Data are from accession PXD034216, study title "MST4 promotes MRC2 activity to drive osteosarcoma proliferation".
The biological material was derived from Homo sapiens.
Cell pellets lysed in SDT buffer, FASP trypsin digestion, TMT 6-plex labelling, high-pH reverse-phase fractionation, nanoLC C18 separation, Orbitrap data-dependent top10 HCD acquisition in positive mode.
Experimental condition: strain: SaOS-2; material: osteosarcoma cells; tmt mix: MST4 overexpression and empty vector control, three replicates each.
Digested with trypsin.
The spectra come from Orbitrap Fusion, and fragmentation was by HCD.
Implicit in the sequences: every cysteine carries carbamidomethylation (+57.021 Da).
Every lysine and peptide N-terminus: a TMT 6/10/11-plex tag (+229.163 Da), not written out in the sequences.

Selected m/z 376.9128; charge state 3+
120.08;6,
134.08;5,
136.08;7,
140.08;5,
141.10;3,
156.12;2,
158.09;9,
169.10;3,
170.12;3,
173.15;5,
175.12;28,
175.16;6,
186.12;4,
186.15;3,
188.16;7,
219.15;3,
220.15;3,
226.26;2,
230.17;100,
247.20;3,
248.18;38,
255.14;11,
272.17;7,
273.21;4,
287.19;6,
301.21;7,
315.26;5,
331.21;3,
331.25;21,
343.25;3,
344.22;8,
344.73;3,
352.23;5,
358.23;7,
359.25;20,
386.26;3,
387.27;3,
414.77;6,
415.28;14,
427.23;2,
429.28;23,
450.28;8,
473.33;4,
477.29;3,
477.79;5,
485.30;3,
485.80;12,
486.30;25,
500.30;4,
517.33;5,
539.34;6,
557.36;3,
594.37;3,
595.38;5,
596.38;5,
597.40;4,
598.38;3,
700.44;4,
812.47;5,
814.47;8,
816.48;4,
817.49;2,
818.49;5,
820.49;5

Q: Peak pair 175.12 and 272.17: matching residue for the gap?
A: The step is 97.05; proline (P) has residue mass 97.05 and matches it.

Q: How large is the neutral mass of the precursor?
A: 1127.717 Da, found by subtracting 1.00728 from the m/z and multiplying the difference by 3.

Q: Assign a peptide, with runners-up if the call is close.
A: {"AGAAKPR": "fairly confident, 90%"}

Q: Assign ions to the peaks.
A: 175.12 -> y1, 272.17 -> y2, 386.26 -> y5++, 414.77 -> y6++, 301.21 -> b1, 358.23 -> b2, 500.30 -> b4, 429.28 -> b5++, 158.09 -> y1-NH3, 255.14 -> y2-NH3, 273.21 -> a1, 557.36 -> int(GAAK), 230.17 -> cleaved tag

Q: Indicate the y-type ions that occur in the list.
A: y1, y2, y5 and y6.